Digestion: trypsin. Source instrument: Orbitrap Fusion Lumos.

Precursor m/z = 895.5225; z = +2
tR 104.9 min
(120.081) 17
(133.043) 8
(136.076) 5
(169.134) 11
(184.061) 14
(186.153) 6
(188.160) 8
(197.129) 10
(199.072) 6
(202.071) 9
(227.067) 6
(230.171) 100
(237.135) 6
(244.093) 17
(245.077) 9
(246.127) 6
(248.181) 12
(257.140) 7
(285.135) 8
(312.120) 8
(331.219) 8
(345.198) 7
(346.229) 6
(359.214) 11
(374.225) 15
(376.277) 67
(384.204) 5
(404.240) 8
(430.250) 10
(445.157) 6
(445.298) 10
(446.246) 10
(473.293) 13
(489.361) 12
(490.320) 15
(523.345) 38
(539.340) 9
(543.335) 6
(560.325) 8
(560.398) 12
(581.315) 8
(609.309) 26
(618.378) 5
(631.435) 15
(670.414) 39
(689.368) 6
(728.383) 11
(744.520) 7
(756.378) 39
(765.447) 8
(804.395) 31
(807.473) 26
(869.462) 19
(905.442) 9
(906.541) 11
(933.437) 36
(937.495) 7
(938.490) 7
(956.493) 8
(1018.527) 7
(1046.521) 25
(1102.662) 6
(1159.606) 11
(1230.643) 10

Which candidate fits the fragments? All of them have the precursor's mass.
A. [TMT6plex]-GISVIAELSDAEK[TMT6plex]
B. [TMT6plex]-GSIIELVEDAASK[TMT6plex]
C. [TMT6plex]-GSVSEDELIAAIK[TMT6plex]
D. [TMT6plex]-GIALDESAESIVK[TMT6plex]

Result: C, [TMT6plex]-GSVSEDELIAAIK[TMT6plex]. In terms of matched b and y ions, the counts are 2 for A, 2 for B, 14 for C and 1 for D.

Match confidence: 0.99
What each peak is:
intact tag	230.171
y1	376.277
b7	933.437
b6	804.395
b8	1046.521
y4	631.435
b2	374.225
b3	473.293
y2	489.361
y3	560.398
b9	1159.606
b10	1230.643
a3	445.298
a7	905.442
b4	560.325
a8	1018.527
y5	744.520
b5	689.368
a2	346.229